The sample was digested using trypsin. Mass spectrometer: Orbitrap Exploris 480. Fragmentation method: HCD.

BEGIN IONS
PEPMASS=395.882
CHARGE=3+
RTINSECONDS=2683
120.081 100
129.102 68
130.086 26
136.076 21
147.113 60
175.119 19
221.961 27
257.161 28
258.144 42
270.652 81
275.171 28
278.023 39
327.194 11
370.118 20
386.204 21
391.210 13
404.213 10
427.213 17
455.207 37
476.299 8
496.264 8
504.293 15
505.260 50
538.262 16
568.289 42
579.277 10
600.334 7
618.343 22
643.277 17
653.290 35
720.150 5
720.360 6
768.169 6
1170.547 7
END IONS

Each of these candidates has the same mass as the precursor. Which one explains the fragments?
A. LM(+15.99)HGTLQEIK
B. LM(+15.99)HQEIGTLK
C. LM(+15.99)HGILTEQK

Answer: C

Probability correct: 0.99
Peaks accounted for: 147.11: y1, 275.17: y2, 404.21: y3, 505.26: y4, 618.34: y5, 455.21: b4, 568.29: b5, 129.10: y1-H2O, 130.09: y1-NH3, 257.16: y2-H2O, 258.14: y2-NH3, 386.20: y3-H2O, 600.33: y5-H2O, 391.21: b4-CH4SO, 504.29: b5-CH4SO, 427.21: a4